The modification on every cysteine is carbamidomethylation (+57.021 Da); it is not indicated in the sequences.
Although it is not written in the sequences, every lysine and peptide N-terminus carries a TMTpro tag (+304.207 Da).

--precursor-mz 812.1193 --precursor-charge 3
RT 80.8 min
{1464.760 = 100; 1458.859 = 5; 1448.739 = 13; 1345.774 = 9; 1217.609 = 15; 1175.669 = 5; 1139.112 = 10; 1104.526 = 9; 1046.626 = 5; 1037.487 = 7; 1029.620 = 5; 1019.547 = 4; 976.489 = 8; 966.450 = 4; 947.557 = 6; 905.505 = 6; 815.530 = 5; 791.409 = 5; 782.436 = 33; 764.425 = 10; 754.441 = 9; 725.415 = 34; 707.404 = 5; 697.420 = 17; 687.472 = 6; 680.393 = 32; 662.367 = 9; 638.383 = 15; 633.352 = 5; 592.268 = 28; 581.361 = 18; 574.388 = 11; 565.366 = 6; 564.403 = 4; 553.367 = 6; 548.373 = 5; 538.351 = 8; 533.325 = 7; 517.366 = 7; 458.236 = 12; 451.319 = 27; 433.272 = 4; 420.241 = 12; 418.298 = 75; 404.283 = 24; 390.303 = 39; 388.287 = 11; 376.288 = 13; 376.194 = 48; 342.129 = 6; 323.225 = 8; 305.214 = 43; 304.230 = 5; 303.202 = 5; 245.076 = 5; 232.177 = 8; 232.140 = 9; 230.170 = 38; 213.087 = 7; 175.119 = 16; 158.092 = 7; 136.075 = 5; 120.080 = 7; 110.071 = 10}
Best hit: DLEEGQLGLEVGKPEGR
Assignment confidence: 0.90
PTMs: only the fixed ones; Formula: C93[13C]14H178N24[15N]4O35; Mass error: +0.0 ppm; Share of listed intensity explained: 17%; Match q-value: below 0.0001; Protein match: Chondroitin sulfate proteoglycan 4 (Cspg4, Q8VHY0); Protein positions: 2122-2138; Protein's organism: Mus musculus; Stretches of unproven order: G5-Q6, G8-L9, G12-K13, P14-E15
What each peak is: y1-17 = 158.092, y1 = 175.119, y2 = 232.140, intact tag = 305.214, b1 = 420.241, y4 = 458.236, b2 = 533.325, b3 = 662.367, b4 = 791.409, y6 = 947.557, b6 = 976.489, y7 = 1046.626, y8 = 1175.669, y10 = 1345.774, y11 = 1458.859
Likely interfering peptide: VLGIQVDTDGSGR (2+, m/z 810.95): y4 = 376.194, b2 = 517.366, b3 = 574.388, y6 = 592.268, b4 = 687.472, b5 = 815.530, b7 = 1029.620, y11 = 1104.526, y12 = 1217.609

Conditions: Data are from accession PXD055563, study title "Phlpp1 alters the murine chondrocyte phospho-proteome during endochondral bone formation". The sample under study is from Mus musculus. Sample conditions: material: chondrocytes; extract: total protein (unenriched); fraction: 06. Proteolysis: trypsin. Recorded on Orbitrap Fusion Lumos.